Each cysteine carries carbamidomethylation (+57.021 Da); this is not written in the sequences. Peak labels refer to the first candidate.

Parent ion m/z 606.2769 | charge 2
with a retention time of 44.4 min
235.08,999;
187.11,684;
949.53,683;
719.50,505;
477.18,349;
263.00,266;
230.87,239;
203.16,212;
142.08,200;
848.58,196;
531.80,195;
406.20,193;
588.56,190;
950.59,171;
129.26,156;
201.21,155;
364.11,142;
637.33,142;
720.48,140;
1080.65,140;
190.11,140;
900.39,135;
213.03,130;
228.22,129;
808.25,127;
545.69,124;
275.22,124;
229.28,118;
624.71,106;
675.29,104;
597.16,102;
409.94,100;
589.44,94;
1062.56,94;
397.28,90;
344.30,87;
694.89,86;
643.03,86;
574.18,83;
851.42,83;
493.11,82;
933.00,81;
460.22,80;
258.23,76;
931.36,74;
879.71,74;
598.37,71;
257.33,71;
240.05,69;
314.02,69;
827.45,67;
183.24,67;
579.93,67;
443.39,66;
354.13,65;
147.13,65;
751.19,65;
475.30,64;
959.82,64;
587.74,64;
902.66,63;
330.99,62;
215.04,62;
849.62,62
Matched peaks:
147.13: y1
235.08: a2
257.33: y2-H2O
258.23: y2-NH3
263.00: b2
275.22: y2
364.11: b3
406.20: y3
460.22: y4-NH3
477.18: y4
493.11: b4
597.16: prec-H2O++
719.50: y6
720.48: y6 iso1
848.58: y7
849.62: y7 iso1
931.36: y8-H2O
949.53: y8
950.59: y8 iso1
1062.56: y9-H2O
1080.65: y9
ID: MMTEIEAMQK - secure, 99%
PTMs: none; Formula: C49H86N12O17S3; Calculated mass: 1210.5396 Da; Mass error: -0.3 ppm; Explained intensity: 47%; Backbone bonds with an ion: 8 of 9; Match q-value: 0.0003; Species: Methylorubrum extorquens; Precursor neutral mass: 1210.539 Da; Stretches of unproven order: I5-E6

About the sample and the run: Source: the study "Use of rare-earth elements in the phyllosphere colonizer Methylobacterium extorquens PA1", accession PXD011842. The specimen is from Methylorubrum extorquens PA1. Recorded for this sample: strain: PA1; material: bacterial cells. The proteins were cleaved with trypsin. The instrument was Orbitrap Fusion, and the fragmentation method was HCD. Fragment m/z values are accurate only to about 0.5.